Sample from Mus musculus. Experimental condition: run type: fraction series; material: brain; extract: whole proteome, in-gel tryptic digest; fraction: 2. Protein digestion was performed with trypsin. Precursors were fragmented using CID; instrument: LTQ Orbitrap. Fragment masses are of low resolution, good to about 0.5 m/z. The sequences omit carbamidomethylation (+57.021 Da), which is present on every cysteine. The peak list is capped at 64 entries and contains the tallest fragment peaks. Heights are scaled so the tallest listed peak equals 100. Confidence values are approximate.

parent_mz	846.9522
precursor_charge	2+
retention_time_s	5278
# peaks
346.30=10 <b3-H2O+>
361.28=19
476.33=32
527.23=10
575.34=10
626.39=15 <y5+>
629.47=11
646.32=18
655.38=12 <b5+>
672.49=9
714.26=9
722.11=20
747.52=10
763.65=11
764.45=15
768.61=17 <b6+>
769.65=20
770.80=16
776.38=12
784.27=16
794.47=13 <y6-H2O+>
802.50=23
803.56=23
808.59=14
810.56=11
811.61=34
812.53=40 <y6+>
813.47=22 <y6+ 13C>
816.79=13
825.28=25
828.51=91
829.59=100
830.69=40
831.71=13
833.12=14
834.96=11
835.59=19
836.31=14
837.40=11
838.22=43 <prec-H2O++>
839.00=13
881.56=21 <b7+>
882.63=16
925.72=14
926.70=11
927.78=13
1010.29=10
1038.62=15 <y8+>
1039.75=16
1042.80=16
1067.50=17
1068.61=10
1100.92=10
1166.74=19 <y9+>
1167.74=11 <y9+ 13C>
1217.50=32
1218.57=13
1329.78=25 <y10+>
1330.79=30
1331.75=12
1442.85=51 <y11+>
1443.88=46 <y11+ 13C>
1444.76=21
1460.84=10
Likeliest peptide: HLLYQLLWNMFSK
Probability correct: 0.99
Runners-up: none found
Modified residues: none
Elemental formula: C82H121N19O18S
Monoisotopic mass: 1691.8858 Da
Explained intensity: 27%
Cleavages seen: 7 of 12
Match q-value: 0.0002
Protein: Neurofibromin (Nf1, Q04690)
Location: 1253-1265
Protein's organism: Mus musculus